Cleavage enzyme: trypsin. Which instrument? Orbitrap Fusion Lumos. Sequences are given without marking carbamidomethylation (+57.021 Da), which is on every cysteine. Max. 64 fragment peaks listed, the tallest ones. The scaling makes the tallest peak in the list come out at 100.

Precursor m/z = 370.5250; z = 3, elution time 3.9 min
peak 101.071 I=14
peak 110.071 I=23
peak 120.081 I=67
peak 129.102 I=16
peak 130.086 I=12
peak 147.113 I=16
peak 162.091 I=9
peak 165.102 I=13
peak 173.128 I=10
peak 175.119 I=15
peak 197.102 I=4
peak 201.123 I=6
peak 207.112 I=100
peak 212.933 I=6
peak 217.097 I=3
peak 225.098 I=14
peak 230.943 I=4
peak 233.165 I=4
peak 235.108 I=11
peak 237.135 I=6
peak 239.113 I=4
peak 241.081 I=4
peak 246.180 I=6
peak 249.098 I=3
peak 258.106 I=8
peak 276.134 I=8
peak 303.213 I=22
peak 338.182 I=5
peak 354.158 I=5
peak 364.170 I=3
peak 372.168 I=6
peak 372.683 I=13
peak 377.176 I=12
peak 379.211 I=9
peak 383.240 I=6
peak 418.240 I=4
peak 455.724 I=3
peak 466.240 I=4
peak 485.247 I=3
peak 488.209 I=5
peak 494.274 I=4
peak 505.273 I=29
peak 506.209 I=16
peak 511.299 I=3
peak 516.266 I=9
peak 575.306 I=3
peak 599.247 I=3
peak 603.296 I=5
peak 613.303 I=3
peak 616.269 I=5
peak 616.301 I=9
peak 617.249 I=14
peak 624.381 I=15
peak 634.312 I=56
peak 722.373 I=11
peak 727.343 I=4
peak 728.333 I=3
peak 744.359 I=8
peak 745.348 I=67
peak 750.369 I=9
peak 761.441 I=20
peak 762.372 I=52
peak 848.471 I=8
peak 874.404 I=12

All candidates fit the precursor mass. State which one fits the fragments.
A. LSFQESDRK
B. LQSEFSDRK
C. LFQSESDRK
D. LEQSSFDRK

A, which is LSFQESDRK.

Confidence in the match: near certain
Ion assignments:
* 101.071 = imm. Q
* 120.081 = imm. F
* 129.102 = y1-H2O
* 130.086 = y1-NH3
* 147.113 = y1
* 173.128 = a2
* 201.123 = b2
* 207.112 = int. SF-CO
* 217.097 = int. SF-H2O
* 235.108 = int. SF
* 258.106 = int. QE
* 276.134 = int. FQ
* 303.213 = y2
* 372.683 = y6-H2O(2+)
* 418.240 = y3
* 488.209 = int. ESDR
* 505.273 = y4
* 616.301 = y5-H2O
* 634.312 = y5
* 744.359 = y6-H2O
* 745.348 = y6-NH3
* 762.372 = y6